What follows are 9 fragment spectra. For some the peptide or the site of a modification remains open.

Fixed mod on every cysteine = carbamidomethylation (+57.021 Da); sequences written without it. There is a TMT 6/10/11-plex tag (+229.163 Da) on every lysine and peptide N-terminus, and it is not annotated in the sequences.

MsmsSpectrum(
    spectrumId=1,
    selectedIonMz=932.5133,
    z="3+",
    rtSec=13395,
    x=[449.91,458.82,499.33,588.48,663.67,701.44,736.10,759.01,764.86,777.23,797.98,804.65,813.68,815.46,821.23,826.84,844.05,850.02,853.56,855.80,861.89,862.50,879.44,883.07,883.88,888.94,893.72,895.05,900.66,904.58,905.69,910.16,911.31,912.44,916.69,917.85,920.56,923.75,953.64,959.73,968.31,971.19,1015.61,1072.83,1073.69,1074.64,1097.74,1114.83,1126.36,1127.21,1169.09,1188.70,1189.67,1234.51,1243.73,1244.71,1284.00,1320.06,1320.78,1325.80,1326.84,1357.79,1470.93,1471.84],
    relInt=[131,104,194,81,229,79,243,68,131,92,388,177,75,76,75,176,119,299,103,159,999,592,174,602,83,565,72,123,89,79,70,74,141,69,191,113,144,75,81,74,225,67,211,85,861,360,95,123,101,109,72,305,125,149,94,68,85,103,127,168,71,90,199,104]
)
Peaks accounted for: b3-H2O = 499.33, b4 = 588.48, y10++ = 663.67, b5 = 701.44, b12++ = 736.10, b17+++ = 764.86, y12++ = 777.23, b18+++ = 797.98, b13++ = 804.65, b6 = 815.46, b14++ = 861.89, b21+++ = 888.94, b7 = 916.69, b7 isotope = 917.85, b16++ = 968.31, b8 = 1015.61, y8 = 1073.69, y8 isotope = 1074.64, b9-NH3 = 1097.74, b9 = 1114.83, y9 = 1188.70, y9 isotope = 1189.67, y21++ = 1234.51, b10 = 1243.73, b10 isotope = 1244.71, y10 = 1325.80, y10 isotope = 1326.84, b11 = 1357.79, b12 = 1470.93, b12 isotope = 1471.84
Peptide call: VMGALNTVVENLHDPDKVSSVL
Estimated confidence: 0.99
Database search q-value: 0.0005
Organism: Rattus norvegicus
Cleavage: one end was not made by the enzyme
Order not shown by the fragments: M2-A4, P15-D16, S19-V21

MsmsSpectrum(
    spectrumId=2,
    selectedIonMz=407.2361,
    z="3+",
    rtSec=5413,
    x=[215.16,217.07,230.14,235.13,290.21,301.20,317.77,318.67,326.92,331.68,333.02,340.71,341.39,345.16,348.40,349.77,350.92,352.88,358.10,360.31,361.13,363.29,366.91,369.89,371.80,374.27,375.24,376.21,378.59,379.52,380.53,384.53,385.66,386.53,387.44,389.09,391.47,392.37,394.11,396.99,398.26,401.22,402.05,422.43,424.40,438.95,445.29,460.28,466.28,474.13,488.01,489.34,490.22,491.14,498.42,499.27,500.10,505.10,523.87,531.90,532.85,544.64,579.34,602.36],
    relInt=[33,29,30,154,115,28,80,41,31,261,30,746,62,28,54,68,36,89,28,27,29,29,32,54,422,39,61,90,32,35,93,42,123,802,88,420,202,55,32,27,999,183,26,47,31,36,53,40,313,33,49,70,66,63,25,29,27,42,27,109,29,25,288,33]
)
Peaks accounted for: y2 or b1 = 331.68
Peptide call: TEASLASRR
Estimated confidence: 0.35
Alternatives: GDEALEK, probability 0.05
Different peptides fit this precursor.

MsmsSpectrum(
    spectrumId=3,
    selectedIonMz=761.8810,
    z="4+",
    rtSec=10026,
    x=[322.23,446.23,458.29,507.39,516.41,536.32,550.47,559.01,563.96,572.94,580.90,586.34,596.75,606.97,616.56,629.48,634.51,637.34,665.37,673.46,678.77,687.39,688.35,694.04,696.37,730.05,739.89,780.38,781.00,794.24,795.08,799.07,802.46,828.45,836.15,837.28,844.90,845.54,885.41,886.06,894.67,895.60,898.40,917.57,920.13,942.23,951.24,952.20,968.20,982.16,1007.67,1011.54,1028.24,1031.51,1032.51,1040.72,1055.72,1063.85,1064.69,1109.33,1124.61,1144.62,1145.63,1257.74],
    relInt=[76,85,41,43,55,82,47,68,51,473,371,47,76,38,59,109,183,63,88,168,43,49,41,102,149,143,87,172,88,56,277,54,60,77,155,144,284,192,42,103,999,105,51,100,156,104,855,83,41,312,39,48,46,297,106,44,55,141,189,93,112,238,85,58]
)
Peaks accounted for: b2 = 458.29, y2 = 536.32, b8++ = 572.94, b3 = 586.34, y12+++ = 596.75, b9++ = 629.48, y13+++ = 634.51, y3 = 665.37, y8++ = 673.46, b10++ = 678.77, b4 = 687.39, y9++ = 730.05, b17+++ = 739.89, y10++ = 780.38, b5 = 802.46, y4 = 828.45, y11++ = 844.90, y12++ = 894.67, b6 = 917.57, y13++ = 951.24, y14++ = 1007.67, b7 = 1031.51, b7 isotope = 1032.51, b16++ = 1040.72, y15-H2O++ = 1055.72, y15++ = 1064.69, b17++ = 1109.33, b8 = 1144.62, b8 isotope = 1145.63, b9 = 1257.74
Peptide call: IDQTDDNIIVETLNHEHYECK
Estimated confidence: 0.99
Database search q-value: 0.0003
Organism: Rattus norvegicus
Cleavage: one end was not made by the enzyme
Order not shown by the fragments: I1-D2, N14-E16, C20-K21

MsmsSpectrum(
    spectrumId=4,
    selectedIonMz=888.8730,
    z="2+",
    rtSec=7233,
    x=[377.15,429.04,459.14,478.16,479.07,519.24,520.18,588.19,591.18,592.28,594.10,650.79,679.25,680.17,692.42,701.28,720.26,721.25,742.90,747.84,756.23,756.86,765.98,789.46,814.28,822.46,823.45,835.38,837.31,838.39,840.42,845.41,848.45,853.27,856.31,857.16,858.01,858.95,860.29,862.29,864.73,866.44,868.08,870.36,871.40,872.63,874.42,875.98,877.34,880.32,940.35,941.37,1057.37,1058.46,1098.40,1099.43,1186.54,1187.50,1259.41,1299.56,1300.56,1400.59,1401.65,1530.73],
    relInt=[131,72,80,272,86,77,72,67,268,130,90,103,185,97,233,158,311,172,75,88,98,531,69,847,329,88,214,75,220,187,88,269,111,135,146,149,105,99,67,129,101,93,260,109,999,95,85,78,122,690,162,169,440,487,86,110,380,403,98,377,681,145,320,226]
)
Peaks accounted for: y3 = 377.15, y4 = 478.16, y4 isotope = 479.07, b3 = 519.24, y5 = 591.18, y5 isotope = 592.28, b4 = 679.25, b4 isotope = 680.17, y6 = 720.26, y6 isotope = 721.25, b6 = 837.31, precursor-H2O++ = 880.32, y8 = 940.35, b8 = 1057.37, y10 = 1098.40, b9 = 1186.54, b10 = 1299.56, b11 = 1400.59
Peptide call: DSSCGTGYELTEDN
Estimated confidence: 0.99
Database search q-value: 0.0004
Organism: Rattus norvegicus
Cleavage: one end was not made by the enzyme
Order not shown by the fragments: D1-S3, G5-T6, G7-Y8, E12-N14

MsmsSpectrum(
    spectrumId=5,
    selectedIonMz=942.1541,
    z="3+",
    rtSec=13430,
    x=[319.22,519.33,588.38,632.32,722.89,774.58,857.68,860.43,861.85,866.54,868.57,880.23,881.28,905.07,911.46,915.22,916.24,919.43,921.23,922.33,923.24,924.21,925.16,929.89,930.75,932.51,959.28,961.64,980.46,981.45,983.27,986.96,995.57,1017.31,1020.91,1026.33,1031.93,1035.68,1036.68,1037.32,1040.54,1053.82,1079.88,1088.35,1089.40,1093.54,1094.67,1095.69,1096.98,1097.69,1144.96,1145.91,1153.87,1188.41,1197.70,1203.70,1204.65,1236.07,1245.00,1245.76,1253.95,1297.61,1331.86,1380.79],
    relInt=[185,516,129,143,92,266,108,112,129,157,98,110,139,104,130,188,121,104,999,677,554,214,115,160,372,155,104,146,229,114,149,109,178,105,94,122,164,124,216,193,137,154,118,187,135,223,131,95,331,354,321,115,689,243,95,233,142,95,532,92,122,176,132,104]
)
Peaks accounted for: y3 = 319.22, y5 = 519.33, b4 = 588.38, y6 = 632.32, y13++ = 722.89, b6 = 774.58, y8 = 860.43, y16++ = 866.54, b15++ = 868.57, b16++ = 932.51, y9 = 961.64, b17++ = 983.27, y19++ = 1026.33, b8 = 1036.68, b18++ = 1040.54, b9 = 1093.54, b9 isotope = 1094.67, b19++ = 1096.98, b20-H2O++ = 1144.96, b20++ = 1153.87, y11 = 1203.70, y11 isotope = 1204.65, b22-H2O++ = 1245.00, b22++ = 1253.95, y12 = 1331.86, b12 = 1380.79
Peptide call: STGLSVFN(deam)GGTELQNQTDLLSLSGR
Estimated confidence: 0.90
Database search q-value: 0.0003
Organism: Rattus norvegicus
Order not shown by the fragments: S1-L4, S5-V6, F7-N8, G10-E12, S21-L22, S23-R25

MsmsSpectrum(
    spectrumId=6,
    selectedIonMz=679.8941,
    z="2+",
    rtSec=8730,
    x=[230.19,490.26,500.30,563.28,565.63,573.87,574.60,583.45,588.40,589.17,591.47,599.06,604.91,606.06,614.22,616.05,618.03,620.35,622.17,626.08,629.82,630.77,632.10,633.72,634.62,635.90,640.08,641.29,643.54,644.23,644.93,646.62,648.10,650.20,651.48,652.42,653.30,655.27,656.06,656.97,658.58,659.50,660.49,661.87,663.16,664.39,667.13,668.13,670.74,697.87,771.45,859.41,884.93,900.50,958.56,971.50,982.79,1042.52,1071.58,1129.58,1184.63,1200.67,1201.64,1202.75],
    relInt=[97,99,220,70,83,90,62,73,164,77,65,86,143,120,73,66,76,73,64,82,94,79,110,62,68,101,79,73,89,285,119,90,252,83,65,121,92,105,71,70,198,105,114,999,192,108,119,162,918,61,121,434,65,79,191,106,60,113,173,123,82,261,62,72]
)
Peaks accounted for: y4 = 500.30, b4 = 588.40, precursor-H2O++ = 670.74, y7 = 771.45, b7 = 859.41, y8 = 900.50, b8 = 958.56, y9 = 971.50, y10 = 1042.52, b9 = 1071.58, b10 = 1184.63
Peptide call: SAAEAAEVILR
Estimated confidence: 0.99
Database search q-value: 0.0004
Organism: Rattus norvegicus
Cleavage: one end was not made by the enzyme
Order not shown by the fragments: A5-E7

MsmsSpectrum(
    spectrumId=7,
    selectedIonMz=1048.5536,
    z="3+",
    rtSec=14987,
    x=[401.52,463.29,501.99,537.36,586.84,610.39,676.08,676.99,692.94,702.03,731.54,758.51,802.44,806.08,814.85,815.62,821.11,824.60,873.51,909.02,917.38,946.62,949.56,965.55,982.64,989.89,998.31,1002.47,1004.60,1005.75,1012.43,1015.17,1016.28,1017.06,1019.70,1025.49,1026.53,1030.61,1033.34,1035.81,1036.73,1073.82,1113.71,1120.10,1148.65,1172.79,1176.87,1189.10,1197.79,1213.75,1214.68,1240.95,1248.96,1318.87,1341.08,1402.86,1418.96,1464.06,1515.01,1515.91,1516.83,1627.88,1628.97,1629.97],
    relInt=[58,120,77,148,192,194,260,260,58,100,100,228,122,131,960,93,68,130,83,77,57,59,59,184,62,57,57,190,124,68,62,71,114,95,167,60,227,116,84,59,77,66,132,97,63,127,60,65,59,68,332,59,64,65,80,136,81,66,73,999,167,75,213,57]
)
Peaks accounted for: y2 = 463.29, b8++ = 537.36, y3 = 610.39, y11++ = 692.94, b11++ = 702.03, b4 = 731.54, b12++ = 758.51, b5 = 802.44, y13-H2O++ = 806.08, y13++ = 814.85, y5 = 824.60, b6 = 873.51, b15++ = 909.02, b16++ = 965.55, b7 = 1002.47, b17++ = 1016.28, y7 = 1026.53, b8 = 1073.82, y8 = 1113.71, b9 = 1172.79, y9 = 1214.68, b23++ = 1341.08, b11 = 1402.86, b12 = 1515.91, b12 isotope = 1516.83, y13 = 1628.97, y13 isotope = 1629.97
Peptide call: QFLLAAEAVDDIPFGITSN(deam)SDVFSK
Estimated confidence: 0.90
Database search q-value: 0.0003
Organism: Rattus norvegicus
Order not shown by the fragments: Q1-L4, P13-F14, N19-S20, D21-V22, S24-K25

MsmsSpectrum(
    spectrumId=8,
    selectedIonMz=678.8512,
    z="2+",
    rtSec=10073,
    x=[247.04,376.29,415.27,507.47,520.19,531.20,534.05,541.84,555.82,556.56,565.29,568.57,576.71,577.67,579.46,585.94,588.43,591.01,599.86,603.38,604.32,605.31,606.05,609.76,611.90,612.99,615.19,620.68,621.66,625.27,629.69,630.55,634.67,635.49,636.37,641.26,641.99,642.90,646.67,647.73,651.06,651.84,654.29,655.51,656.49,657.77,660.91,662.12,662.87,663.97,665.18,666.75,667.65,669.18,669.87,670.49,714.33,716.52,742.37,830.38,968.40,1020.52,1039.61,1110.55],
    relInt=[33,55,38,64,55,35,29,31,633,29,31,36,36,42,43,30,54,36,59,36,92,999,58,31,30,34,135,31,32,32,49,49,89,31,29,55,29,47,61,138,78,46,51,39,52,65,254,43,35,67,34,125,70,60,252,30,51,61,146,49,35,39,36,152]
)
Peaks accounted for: y2 = 247.04, y6 = 615.19, b4 = 641.26, precursor-H2O++ = 669.87, b5 = 742.37, b7 = 968.40, b8 = 1039.61, b9 = 1110.55
Peptide call: AGPWTPEAAVE
Estimated confidence: 0.75

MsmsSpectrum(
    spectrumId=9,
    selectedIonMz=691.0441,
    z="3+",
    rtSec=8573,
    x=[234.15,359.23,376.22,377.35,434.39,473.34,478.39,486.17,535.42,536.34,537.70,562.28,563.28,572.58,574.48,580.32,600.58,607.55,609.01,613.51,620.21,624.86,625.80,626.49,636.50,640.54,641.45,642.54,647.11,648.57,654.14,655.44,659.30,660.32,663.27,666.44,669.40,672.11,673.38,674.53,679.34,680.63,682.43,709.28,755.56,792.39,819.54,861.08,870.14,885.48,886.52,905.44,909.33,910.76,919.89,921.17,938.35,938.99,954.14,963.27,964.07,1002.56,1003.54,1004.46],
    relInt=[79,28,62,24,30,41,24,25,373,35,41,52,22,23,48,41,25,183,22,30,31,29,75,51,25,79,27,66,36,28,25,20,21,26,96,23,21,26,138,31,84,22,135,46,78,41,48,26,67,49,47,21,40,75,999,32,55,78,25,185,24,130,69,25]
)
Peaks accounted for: y2 = 234.15, y4 = 434.39, b8++ = 535.42, y5 = 562.28, y5 isotope = 563.28, b4 = 669.40, y6-H2O = 673.38, y6-H2O isotope = 674.53, y7 = 792.39, y8 = 905.44, b15++ = 919.89, b16++ = 963.27, y9 = 1002.56, y9 isotope = 1003.54
Peptide call: VALRGEDVPLTEQTVSQ
Estimated confidence: 0.99
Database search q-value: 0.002
Organism: Rattus norvegicus
Cleavage: one end was not made by the enzyme
Order not shown by the fragments: V1-R4, G5-V8, T11-E12, T14-V15

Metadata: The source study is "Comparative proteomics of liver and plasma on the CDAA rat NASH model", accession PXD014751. The analysed material came from Rattus norvegicus. Experimental condition: strain: Han Wistar (RjHan:WI); time: 12 weeks on diet; diet: CDAA and CSAA animals mixed in one TMT plex. The protease here was trypsin. Precursors were fragmented using CID; instrument: Orbitrap Fusion Lumos. Fragment m/z values are accurate only to about 0.5.